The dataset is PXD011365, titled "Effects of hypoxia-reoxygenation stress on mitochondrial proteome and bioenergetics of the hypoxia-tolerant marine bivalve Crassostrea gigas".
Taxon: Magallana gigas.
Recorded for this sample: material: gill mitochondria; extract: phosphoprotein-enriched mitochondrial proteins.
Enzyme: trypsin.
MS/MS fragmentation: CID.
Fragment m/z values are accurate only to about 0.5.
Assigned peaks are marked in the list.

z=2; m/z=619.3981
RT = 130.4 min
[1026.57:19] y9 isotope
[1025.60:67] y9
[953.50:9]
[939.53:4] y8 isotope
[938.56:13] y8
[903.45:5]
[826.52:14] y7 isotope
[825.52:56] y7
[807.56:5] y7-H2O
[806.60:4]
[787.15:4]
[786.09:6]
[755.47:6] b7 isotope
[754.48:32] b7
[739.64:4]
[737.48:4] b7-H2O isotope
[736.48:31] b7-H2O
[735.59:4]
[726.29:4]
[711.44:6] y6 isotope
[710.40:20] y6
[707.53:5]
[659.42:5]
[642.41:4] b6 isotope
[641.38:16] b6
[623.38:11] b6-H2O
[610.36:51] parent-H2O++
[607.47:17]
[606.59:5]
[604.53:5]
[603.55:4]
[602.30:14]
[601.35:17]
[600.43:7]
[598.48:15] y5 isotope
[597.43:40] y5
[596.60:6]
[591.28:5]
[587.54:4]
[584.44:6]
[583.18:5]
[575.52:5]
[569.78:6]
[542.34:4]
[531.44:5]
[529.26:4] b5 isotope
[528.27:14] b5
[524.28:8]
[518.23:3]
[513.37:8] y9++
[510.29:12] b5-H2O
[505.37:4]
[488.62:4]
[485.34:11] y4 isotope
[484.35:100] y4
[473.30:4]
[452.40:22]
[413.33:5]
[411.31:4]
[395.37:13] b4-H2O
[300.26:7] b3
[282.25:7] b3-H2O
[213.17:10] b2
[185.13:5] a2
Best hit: VISIDLLPIVR 99%
Modifications: none
Chemical formula: C58H104N14O15
Share of listed intensity explained: 74%
Backbone bonds with an ion: 6 of 10
Order taken from the database: V1-I2, P8-R11